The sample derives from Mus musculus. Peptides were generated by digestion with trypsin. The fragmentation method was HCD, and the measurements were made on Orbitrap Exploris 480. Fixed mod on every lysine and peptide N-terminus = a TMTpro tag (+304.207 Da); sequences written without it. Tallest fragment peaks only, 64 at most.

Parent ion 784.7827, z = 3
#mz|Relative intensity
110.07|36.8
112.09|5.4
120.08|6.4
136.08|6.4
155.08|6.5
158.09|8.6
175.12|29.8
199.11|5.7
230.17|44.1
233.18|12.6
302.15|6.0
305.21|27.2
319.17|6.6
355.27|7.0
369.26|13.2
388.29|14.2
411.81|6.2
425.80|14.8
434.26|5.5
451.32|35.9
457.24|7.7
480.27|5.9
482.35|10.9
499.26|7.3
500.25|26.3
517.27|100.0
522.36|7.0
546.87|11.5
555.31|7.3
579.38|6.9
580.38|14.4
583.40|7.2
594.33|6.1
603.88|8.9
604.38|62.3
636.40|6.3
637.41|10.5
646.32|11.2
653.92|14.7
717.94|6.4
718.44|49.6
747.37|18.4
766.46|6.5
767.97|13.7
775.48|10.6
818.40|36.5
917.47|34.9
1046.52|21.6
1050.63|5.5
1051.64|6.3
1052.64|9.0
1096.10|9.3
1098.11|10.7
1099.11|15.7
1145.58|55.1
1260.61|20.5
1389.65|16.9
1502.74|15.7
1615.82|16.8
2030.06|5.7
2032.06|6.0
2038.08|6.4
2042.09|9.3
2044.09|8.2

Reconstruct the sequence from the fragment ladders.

For precursor m/z 784.7827 and charge 3+: neutral mass 2351.326 Da.

The y series is read from the C-terminus and starts from water plus a proton (19.018):
y1 175.12: +156.10 = R
y3 319.17: +144.05 = a mass that would fit G + S
y5 517.27: +198.10 = a mass that would fit P + T
y6 646.32: +129.05 = E
y7 747.37: +101.05 = T
y8 818.40: +71.03 = A
y9 917.47: +99.07 = V
y10 1046.52: +129.05 = E
y11 1145.58: +99.06 = V
y12 1260.61: +115.03 = D
y13 1389.65: +129.04 = E
y14 1502.74: +113.09 = L/I
y15 1615.82: +113.08 = L/I
The last y ion falls 736.51 short of MH+, which corresponds to K(+304.21) with the terminal +304.21

What the steps support is KLLEDVEVATE[gap 198.10][gap 144.05]R; they leave the rest open. L stands for leucine or isoleucine, which have the same mass.

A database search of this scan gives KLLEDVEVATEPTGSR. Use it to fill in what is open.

198.10 = PT (calculated 198.100)
144.05 = GS (calculated 144.053)
The whole peptide comes to 2351.319 Da, against 2351.326 measured.

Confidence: 99%
Peak annotations: y5 (517.27), b5 2+ (604.38), y11 (1145.58), b7 2+ (718.44), y8 (818.40), y9 (917.47), y1 (175.12), intact tag (305.21), y5-NH3 (500.25), y10 (1046.52), y12 (1260.61), y7 (747.37), y13 (1389.65), y15 (1615.82), y14 (1502.74), b2 2+ (425.80), b6 2+ (653.92), b8 2+ (767.97), b1 2+ (369.26), b4 2+ (546.87), y6 (646.32), b3 2+ (482.35), y1-NH3 (158.09), y5-H2O (499.26), y3 (319.17), y3-NH3 (302.15), internal PT (199.11), Imm-R-NH3 (112.09)